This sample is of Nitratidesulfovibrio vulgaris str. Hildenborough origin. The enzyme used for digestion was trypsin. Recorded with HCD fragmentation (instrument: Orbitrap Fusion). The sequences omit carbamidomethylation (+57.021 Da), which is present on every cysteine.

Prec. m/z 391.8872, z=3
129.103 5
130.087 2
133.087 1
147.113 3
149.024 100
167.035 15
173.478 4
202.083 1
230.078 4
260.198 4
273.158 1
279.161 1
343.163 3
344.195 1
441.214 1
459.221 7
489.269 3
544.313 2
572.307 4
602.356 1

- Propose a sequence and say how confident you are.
  1. SGKADILNDIK: very high

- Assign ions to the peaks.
  147.113 is y1, 260.198 is y2, 489.269 is y4, 602.356 is y5, 273.158 is b3, 344.195 is b4, 459.221 is b5, 572.307 is b6, 129.103 is y1-18, 130.087 is y1-17, 441.214 is b5-18, 544.313 is a6

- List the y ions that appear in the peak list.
  y1, y2, y4 and y5.

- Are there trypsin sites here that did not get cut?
  Yes; the enzyme missed 1, after K3.